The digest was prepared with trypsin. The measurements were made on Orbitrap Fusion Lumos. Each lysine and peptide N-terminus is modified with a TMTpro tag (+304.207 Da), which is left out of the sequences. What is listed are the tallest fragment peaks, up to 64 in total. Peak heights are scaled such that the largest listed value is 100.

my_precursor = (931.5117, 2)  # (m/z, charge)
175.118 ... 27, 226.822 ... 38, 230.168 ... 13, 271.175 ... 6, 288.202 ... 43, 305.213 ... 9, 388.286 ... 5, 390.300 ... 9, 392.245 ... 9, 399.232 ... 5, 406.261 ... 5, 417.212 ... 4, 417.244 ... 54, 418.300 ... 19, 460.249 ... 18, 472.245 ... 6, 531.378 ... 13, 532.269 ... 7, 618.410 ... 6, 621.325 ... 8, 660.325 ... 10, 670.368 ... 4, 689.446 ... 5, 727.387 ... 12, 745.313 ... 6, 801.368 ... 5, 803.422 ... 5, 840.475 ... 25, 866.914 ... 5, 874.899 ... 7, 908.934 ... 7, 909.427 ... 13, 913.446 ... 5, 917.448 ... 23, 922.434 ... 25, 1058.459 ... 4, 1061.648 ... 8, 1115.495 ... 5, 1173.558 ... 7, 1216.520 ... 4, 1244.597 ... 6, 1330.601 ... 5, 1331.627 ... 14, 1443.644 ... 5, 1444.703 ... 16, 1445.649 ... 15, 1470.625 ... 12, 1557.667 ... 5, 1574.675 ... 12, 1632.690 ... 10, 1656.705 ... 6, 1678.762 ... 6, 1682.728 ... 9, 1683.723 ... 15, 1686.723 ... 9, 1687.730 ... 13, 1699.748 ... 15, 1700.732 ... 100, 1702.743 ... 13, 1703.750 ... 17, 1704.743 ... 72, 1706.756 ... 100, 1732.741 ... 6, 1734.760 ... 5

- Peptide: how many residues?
  Residues: 15.

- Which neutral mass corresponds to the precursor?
  A neutral mass of 1861.009 Da follows from (m/z − 1.00728) × 2.

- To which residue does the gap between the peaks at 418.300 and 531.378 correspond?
  It works out to 113.078, which fits leucine or isoleucine (L/I) (residue mass 113.084).

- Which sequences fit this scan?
  LISAGTTLPEDVADR [high]

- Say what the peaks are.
  175.118 is y1; 460.249 is y4; 801.368 is y7; 1173.558 is y11; 1244.597 is y12; 1331.627 is y13; 1444.703 is y14; 418.300 is b1; 531.378 is b2; 618.410 is b3; 689.446 is b4; 1061.648 is b8; 390.300 is a1; 305.213 is intact tag

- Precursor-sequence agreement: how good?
  Theory gives m/z 931.5132; the error is then -1.6 ppm.

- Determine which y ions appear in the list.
  y1, y4, y7, y11, y12, y13 and y14.